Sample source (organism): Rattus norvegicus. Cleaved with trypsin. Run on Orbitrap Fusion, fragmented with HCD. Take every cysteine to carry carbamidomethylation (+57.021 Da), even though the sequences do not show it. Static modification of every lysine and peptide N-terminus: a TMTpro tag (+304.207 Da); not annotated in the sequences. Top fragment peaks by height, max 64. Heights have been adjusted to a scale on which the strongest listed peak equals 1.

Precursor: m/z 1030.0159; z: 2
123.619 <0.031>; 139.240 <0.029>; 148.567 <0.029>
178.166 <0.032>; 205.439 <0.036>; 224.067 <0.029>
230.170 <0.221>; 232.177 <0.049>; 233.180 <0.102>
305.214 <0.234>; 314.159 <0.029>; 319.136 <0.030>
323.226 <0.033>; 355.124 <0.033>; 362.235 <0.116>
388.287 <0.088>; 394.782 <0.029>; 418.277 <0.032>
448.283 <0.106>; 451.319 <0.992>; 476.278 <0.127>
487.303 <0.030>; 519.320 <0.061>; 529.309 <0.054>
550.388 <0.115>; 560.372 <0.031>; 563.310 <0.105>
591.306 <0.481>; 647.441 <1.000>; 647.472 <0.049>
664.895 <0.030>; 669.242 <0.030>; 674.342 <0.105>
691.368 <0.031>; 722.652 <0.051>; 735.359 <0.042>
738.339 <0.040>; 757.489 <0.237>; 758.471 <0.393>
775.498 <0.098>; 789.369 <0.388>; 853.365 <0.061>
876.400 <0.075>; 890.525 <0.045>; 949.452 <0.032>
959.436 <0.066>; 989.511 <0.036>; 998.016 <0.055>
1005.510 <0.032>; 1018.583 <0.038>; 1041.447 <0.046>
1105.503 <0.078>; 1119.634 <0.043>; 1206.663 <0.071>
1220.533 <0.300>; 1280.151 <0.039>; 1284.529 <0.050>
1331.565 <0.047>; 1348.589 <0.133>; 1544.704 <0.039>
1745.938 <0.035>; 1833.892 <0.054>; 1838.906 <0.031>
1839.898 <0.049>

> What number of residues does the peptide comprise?
13 residues long.

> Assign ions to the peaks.
305.214 (whole tag), 362.235 (b1+), 448.283 (a2+), 451.319 (y1+), 476.278 (b2+), 550.388 (y2+), 563.310 (a3+), 591.306 (b3+), 647.441 (y3+), 674.342 (b4-CH4SO+), 738.339 (b4+), 757.489 (y4-H2O+), 758.471 (y4-NH3+), 775.498 (y4+), 789.369 (b5-CH4SO+), 853.365 (b5+), 876.400 (b6-CH4SO+), 890.525 (y5+), 998.016 (prec-CH4SO++), 1018.583 (y6+), 1041.447 (b7+), 1105.503 (b8-CH4SO+), 1119.634 (y7+), 1206.663 (y8+), 1220.533 (b9-CH4SO+), 1284.529 (b9+), 1348.589 (b10-CH4SO+), 1544.704 (b12-CH4SO+)

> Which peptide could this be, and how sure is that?
#1 GNDM[Oxidation]DSTQDQPVK (99%)

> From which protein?
Glycylpeptide N-tetradecanoyltransferase 1 (Nmt1, Q8K1Q0), residues 68 to 80.

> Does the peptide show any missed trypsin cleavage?
There are none.

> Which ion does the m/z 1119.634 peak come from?
m/z 1119.634 is identified as y7+, representing the last 7 residues (TQDQPVK), charge 1+.

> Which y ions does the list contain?
y1, y2, y3, y4, y5, y6, y7 and y8.